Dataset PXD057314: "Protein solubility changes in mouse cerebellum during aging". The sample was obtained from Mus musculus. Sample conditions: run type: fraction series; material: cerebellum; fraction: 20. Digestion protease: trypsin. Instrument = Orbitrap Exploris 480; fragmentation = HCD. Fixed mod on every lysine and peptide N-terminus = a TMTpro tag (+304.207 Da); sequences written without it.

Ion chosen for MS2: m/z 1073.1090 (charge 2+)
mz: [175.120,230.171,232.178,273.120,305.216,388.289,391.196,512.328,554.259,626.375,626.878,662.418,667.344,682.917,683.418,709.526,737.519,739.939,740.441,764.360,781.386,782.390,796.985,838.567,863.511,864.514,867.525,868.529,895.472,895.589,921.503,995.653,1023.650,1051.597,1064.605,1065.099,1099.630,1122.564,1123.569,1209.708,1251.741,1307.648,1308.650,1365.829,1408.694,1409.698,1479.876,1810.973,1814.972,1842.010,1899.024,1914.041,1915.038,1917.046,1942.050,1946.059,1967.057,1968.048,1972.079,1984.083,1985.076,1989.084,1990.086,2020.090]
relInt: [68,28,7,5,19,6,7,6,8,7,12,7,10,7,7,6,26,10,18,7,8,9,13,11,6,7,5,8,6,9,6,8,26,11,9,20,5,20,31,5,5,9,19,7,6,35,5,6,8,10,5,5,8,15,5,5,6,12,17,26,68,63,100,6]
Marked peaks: y1 = 175.120, b4 = 1023.650, b1 = 737.519, y9 = 1122.564, whole tag = 305.216, b8^2+i = 740.441, b2 = 838.567, b8^2 = 739.939, y5 = 667.344, y11 = 1307.648, b3 = 895.589, a4 = 995.653, y6 = 781.386, y4 = 554.259, y3 = 391.196, b7^2+i = 683.418, y6-17 = 764.360, b6^2 = 626.375, b7^2 = 682.917, y12 = 1408.694, a1 = 709.526, b6 = 1251.741, y2-17 = 273.120
Best candidate: KTGQPMINLYTDR (confident)
Modified residues: only the fixed ones; Molecular formula: C82[13C]14H159N21[15N]4O27S; Calculated mass: 2144.1909 Da; Precursor error: +5.8 ppm; Matched intensity: 32%; Backbone bonds with an ion: 10 of 12; Precursor neutral mass: 2144.203 Da